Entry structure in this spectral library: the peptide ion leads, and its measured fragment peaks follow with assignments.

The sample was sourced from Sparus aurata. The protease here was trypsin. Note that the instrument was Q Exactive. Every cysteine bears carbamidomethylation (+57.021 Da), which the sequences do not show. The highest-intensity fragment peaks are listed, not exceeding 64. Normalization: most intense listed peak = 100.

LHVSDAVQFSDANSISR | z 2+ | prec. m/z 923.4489
(129.101,17)
(130.085,12)
(130.096,8)
(136.075,26)
(144.332,10)
(147.111,7)
(158.091,8) "y1-NH3"
(166.060,20)
(175.118,76) "y1"
(196.448,8)
(201.122,10) "internal-SI"
(215.137,8)
(223.153,14) "a2"
(226.117,8)
(234.122,22)
(237.133,10) "internal-HV"
(240.096,7)
(245.075,9)
(251.101,12)
(251.149,100) "b2"
(271.174,9)
(279.096,7)
(282.888,11)
(350.217,43) "b3"
(358.158,7)
(384.257,12)
(394.122,21)
(401.285,20)
(442.020,10)
(523.164,26)
(530.327,94)
(530.363,9)
(551.514,7)
(552.275,7) "b5"
(586.342,14)
(623.311,21) "b6"
(636.247,21)
(647.343,19) "y6"
(722.379,15) "b7"
(737.353,8)
(749.329,9)
(785.834,9)
(808.414,84)
(810.374,7)
(833.392,7)
(849.398,15) "y8"
(866.909,21) "y16++"
(881.415,7)
(899.486,12)
(905.430,12)
(906.417,24)
(914.440,10) "prec-H2O++"
(996.469,21) "y9"
(1107.496,8) "y10-NH3"
(1124.530,31) "y10"
(1196.605,7)
(1223.585,22) "y11"
(1294.622,12) "y12"
(1295.628,13) "y12 isotope"
(1409.652,12) "y13"
(1496.693,41) "y14"
(1497.689,42) "y14 isotope"
(1595.754,37) "y15"
(1768.001,9)
How sure: fairly high, 90%

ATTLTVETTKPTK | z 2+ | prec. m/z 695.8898
(100.076,8)
(101.071,15)
(102.055,15) "Imm-E"
(110.071,12)
(129.102,40) "y1-H2O"
(130.086,13) "y1-NH3"
(136.075,9)
(145.097,16) "a2"
(147.112,31) "y1"
(155.081,10) "b2-H2O"
(173.092,25) "b2"
(173.128,9) "internal-TV-CO"
(175.118,27)
(185.091,16)
(185.164,16)
(187.144,32) "internal-TL-CO"
(201.123,14) "internal-TV"
(203.066,13)
(212.102,16)
(213.159,8)
(215.139,19) "internal-TL"
(230.150,17) "y2-H2O"
(238.118,24)
(248.160,8) "y2"
(251.150,8)
(256.128,77) "b3-H2O"
(274.139,13) "b3"
(298.176,11) "internal-TTL-H2O"
(316.149,9)
(316.186,8) "internal-TTL"
(331.197,9) "internal-TTK"
(345.212,46) "y3"
(369.212,11) "b4-H2O"
(373.207,14)
(401.214,8)
(442.018,7)
(452.251,8)
(470.260,11) "b5-H2O"
(473.306,12) "y4"
(475.745,7)
(484.255,11)
(502.783,9) "y9++"
(514.250,9)
(559.324,8) "y10++"
(564.761,11)
(569.328,7) "b6-H2O"
(581.289,14)
(581.792,16)
(589.803,100)
(600.842,12) "y11-H2O++"
(609.849,10) "y11++"
(632.349,24)
(639.337,7)
(675.400,21) "y6"
(686.883,7) "prec-H2O++"
(687.375,8) "prec-NH3++"
(785.795,7)
(786.432,8) "y7-H2O"
(804.443,46) "y7"
(903.511,47) "y8"
(950.477,7)
(1004.559,71) "y9"
(1117.641,15) "y10"
(1218.686,10) "y11"
How sure: high, 99%

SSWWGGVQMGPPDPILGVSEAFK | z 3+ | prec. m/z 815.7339
(175.118,15)
(183.148,43) "internal-PI-CO"
(184.107,7)
(185.164,10)
(187.085,9)
(197.127,8)
(201.121,11)
(211.142,29) "internal-PI"
(213.085,9) "internal-PD"
(213.158,8)
(214.117,7) "internal-GGV"
(217.080,9) "internal-SE"
(226.117,8)
(227.101,11)
(228.132,14) "internal-VQ"
(229.117,17)
(244.163,9)
(260.104,7) "internal-QM"
(270.179,14) "internal-LGV"
(285.154,8) "internal-GVQ"
(288.116,13) "internal-SEA"
(294.179,23) "y2"
(301.127,7) "internal-WGG"
(310.137,57) "internal-PPD"
(324.225,9) "internal-PIL"
(325.185,10)
(343.138,42) "b3-H2O"
(361.148,19) "b3"
(365.215,20) "y3"
(367.158,26) "internal-GPPD"
(373.165,9) "internal-WW"
(473.214,9)
(492.276,10)
(494.257,8) "y4"
(498.199,8)
(519.230,9) "a4"
(530.801,11) "y10++"
(547.227,8) "b4"
(581.289,38) "y5"
(608.247,8)
(650.358,12)
(680.353,10) "y6"
(685.366,88) "y13++"
(714.331,7)
(716.315,8)
(732.341,10) "a7"
(737.376,100) "y7"
(742.325,9) "b7-H2O"
(760.333,12) "b7"
(810.387,35)
(850.460,84) "y8"
(923.471,18)
(963.548,10) "y9"
(1037.537,10)
(1054.514,9)
(1060.595,92) "y10"
(1076.432,9)
(1076.552,14)
(1169.525,9)
(1175.622,12) "y11"
(1270.589,9)
(1272.678,54) "y12"
(1369.726,28) "y13"
(1426.748,22) "y14"
How sure: high, 99%